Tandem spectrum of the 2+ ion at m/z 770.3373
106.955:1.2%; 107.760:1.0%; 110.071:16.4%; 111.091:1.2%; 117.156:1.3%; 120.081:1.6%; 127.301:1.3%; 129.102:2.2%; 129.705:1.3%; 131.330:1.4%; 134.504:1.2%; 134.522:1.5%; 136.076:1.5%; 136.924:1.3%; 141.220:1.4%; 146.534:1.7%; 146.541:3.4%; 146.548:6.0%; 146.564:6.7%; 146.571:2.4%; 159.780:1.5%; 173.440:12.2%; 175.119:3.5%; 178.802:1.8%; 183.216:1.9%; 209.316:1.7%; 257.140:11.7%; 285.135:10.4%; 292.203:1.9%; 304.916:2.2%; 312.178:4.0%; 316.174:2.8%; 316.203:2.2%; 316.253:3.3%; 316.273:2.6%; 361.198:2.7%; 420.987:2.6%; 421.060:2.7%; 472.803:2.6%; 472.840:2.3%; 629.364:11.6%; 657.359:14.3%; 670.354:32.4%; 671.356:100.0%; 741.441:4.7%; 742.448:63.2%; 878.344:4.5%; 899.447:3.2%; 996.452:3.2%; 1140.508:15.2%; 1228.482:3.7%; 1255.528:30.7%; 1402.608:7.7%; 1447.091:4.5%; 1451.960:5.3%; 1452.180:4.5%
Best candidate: HFDGSYSTFGEHR - strong, 95%
Modifications: none
Theoretical neutral mass: 1538.6539 Da
Share of listed intensity explained: 25%
Protein's organism: Bos taurus
Measured neutral mass: 1538.660 Da
Residues whose order the peaks leave open: G4-S5, Y6-E11
Annotation: imm H 110.071, imm F 120.081, imm Y 136.076, y1 175.119, a2 257.140, b2 285.135, y2 312.178, y8 996.452, y10 1140.508, b11 1228.482, y11 1255.528, y12 1402.608

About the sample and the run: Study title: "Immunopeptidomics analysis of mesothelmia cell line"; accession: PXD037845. The sample is from Homo sapiens. No protease was used to prepare these peptides. What were the spectra measured on? Orbitrap Fusion.